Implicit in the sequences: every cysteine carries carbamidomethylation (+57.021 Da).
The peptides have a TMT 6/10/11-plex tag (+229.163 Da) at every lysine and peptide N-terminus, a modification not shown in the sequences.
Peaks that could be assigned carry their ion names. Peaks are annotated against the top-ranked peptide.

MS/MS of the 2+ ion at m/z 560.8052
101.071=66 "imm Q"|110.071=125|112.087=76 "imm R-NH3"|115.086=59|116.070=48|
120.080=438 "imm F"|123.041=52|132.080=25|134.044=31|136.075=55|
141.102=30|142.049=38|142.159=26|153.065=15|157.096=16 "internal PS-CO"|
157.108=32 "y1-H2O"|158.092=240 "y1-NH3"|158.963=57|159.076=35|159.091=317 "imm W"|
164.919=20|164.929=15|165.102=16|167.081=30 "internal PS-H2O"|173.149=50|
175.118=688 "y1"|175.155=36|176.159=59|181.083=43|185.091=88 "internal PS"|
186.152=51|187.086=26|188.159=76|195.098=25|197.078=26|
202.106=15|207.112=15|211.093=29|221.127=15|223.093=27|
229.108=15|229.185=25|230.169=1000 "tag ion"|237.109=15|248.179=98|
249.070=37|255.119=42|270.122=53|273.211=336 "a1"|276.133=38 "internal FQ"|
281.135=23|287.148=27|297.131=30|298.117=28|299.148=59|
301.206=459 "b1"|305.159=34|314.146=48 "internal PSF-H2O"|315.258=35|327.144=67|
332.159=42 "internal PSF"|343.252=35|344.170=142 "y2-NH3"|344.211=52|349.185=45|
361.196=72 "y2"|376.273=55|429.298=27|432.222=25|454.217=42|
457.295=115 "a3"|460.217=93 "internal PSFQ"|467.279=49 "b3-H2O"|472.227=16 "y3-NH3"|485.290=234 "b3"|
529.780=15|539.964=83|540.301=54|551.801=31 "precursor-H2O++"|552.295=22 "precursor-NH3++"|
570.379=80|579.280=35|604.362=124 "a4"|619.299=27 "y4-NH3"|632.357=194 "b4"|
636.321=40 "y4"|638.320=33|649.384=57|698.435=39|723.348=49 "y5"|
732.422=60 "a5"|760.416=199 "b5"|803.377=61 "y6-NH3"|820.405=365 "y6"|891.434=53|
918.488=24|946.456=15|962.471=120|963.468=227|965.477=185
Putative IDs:
#1 APSFQWR: confident
Modified residues: only the fixed ones
Chemical formula: C50[13C]4H78N13[15N]O12
Precursor mass error: -6.2 ppm
Share of listed intensity explained: 66%
Bond coverage: 6 of 6
Protein match: Histone-lysine N-methyltransferase SETD1A (Setd1a, E9PYH6)
Location: 12-18
Order taken from the database: none

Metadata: The material is from Mus musculus. Conditions of this sample: material: CD4+ T cell blasts; extract: streptavidin affinity purification; mixed: p110δ-AviTag vs control pull-down, unstimulated vs TCR-stimulated. Proteins were digested with trypsin. Spectra were acquired by HCD fragmentation; the instrument was Q Exactive Plus.